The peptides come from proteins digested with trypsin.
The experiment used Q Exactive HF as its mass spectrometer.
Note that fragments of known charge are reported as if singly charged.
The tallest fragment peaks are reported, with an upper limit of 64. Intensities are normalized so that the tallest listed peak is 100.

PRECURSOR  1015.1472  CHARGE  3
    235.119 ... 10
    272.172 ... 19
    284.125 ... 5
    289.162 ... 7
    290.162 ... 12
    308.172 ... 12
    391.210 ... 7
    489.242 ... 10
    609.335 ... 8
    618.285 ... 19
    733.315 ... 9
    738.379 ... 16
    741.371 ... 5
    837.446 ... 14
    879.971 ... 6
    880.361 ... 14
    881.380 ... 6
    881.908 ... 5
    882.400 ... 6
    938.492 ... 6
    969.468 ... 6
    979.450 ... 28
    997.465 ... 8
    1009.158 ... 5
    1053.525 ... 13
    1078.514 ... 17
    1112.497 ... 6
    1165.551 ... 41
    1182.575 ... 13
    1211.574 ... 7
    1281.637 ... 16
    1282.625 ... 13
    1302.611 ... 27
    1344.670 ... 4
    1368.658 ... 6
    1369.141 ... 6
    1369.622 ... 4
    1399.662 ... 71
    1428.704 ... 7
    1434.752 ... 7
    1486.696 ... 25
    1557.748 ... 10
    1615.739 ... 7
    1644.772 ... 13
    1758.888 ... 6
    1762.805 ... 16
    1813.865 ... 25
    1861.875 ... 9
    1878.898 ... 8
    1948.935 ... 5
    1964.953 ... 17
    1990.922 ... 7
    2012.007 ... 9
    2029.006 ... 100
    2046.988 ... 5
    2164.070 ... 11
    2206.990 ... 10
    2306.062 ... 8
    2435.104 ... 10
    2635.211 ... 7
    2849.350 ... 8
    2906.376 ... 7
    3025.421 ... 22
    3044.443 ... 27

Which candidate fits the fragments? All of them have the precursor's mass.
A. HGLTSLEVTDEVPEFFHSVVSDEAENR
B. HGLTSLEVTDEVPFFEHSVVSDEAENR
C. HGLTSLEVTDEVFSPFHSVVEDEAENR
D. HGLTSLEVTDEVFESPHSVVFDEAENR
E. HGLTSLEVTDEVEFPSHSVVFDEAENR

It's D: HGLTSLEVTDEVFESPHSVVFDEAENR. The b and y ions that match come to 23 for A, 23 for B, 25 for C, 34 for D and 31 for E.

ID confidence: confident, 99%
Annotated peaks: 235.119: int. PH, 289.162: y(2), 290.162: b(3)-H2O, 308.172: b(3), 391.210: b(4)-H2O, 489.242: y(4), 609.335: b(6), 618.285: y(5), 733.315: y(6), 738.379: b(7), 837.446: b(8), 881.908: y(15)(2+), 938.492: b(9), 969.468: y(26)(3+), 979.450: y(8), 1053.525: b(10), 1078.514: y(9), 1165.551: y(10), 1182.575: b(11), 1281.637: b(12), 1302.611: y(11), 1369.141: b(25)-H2O(2+), 1399.662: y(12), 1428.704: b(13), 1486.696: y(13), 1557.748: b(14), 1615.739: y(14), 1644.772: b(15), 1762.805: y(15), 1861.875: y(16), 1878.898: b(17), 1990.922: y(17), 2046.988: b(19)-H2O, 2164.070: b(20), 2206.990: y(19), 2306.062: y(20), 2435.104: y(21), 2635.211: y(23), 2849.350: y(25), 2906.376: y(26)